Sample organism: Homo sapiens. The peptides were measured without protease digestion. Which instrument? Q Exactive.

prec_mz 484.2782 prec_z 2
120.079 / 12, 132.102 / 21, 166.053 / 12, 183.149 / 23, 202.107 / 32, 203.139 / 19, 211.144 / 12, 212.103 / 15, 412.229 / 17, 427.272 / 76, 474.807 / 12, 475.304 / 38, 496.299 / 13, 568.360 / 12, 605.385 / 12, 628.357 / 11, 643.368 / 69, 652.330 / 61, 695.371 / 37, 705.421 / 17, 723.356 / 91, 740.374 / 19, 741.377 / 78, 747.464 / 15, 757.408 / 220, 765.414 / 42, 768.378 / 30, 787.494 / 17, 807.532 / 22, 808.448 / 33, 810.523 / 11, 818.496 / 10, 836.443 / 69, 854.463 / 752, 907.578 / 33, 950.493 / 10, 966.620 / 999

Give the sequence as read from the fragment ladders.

The precursor is at m/z 484.2782, its charge is 2+, and its neutral mass is 966.542 Da.

Take water plus a proton (19.018) as the start and read the y series from the C-terminus:
y1 132.102: +113.084 = L/I
y2 203.139: +71.037 = A
y4 496.299: +293.160 = a gap, perhaps H + R
y5 643.368: +147.069 = F
y6 757.408: +114.040 = N
y7 854.463: +97.055 = P
Gap between the last y ion and the whole peptide (MH+): 113.09 = L/I

b series, N-terminal end first, starting from the mass of a proton (1.007):
b2 211.144: +210.137 = a gap, perhaps L/I + P
b 628.357: +417.213 = residues not identified by this step
b 765.414: +137.057 = H
Remainder from the last b ion to MH+ minus water: 184.12 = a gap, perhaps A + L/I

From b 628.357, y 496.299 and the neutral mass: 156.10 = R

The spectrum is assigned to LPNFRHAL, calculated mass 966.540 Da. Telling L from I takes more than these masses.

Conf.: confident
Peak labels: immonium F (120.08), y1 (132.10), a2 (183.15), y2 (203.14), b2 (211.14), PN internal (212.10), y4 (496.30), b5 (628.36), y5 (643.37), PNFRH internal (652.33), y6 (757.41), b6 (765.41), y7 (854.46)